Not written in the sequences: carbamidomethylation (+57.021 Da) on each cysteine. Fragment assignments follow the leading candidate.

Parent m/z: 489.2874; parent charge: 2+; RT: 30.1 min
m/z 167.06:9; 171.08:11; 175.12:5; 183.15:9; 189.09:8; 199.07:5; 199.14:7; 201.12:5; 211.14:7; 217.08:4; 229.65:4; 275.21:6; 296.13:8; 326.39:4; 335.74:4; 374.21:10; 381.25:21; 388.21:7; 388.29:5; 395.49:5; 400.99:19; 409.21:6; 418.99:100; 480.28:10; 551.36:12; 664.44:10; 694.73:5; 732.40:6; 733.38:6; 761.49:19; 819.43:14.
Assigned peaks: 275.21: y2 | 388.29: y3 | 551.36: y4 | 664.44: y5 | 761.49: y6 | 381.25: y6++ | 217.08: b2 | 199.07: b2-H2O | 296.13: b3-H2O | 409.21: b4-H2O | 189.09: a2 | 480.28: precursor-H2O++ | 374.21: internal PLY
Peptide: ESPLYIKK
Certainty: very high, 99%
Alternative assignments: nothing close
Modified residues: none | Theoretical neutral mass: 976.5593 Da | Intensity explained: 36% | Backbone bonds with an ion: 5 of 7 | Source protein: Phenylalanine--tRNA ligase beta subunit (pheT, O67620) | Protein positions: 224-231 | Protein's organism: Aquifex aeolicus | Measured neutral mass: 976.560 Da | Stretches of unproven order: E1-S2

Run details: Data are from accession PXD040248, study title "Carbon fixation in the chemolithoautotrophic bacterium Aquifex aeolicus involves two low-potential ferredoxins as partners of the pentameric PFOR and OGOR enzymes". The origin of the sample is Aquifex aeolicus. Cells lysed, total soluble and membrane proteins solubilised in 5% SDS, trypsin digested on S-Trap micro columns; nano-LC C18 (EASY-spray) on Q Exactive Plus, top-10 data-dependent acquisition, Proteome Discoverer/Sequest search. The sample: strain: VF5; material: cells; medium: SME mineral medium with H2/CO2 and thiosulfate; time: late exponential phase; extract: soluble fraction. Enzymatic digestion was performed using trypsin. Fragmentation type: HCD.